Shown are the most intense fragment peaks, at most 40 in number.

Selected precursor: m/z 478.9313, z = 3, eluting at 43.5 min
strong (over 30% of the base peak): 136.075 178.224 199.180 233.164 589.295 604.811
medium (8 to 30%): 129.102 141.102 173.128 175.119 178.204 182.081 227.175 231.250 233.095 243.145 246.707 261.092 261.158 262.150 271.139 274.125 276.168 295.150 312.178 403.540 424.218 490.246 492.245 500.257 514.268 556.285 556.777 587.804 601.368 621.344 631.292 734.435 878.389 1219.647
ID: ILPC[Carbamidomethyl]K[GG]HIFHR (fairly confident)
Mods: carbamidomethylation on C4 and a diglycine remnant of ubiquitin on K5 | Molecular formula: C65H103N21O14S | Calculated mass: 1433.7714 Da | Intensity explained: 26% | Bonds covered: 4 of 9 | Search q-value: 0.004 | Neutral mass: 1433.772 Da | Order not fixed by the main ion series: C4-F8
Marked peaks: 175.119 [y1]; 199.180 [a2]; 227.175 [b2]; 295.150 [y2-NH3]; 312.178 [y2]; 403.540 [y8+++]; 556.285 [y7++]; 604.811 [y8++]

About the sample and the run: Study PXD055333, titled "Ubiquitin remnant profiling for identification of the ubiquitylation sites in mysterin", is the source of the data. In terms of species, the sample is from Homo sapiens. Conditions of this sample: strain: HEK293T; material: cells; genotype: mysterin wild type overexpression; extract: K-ε-GG ubiquitin remnant peptide enrichment. The peptides result from digestion with trypsin. Recorded with HCD fragmentation (instrument: Orbitrap Fusion Lumos).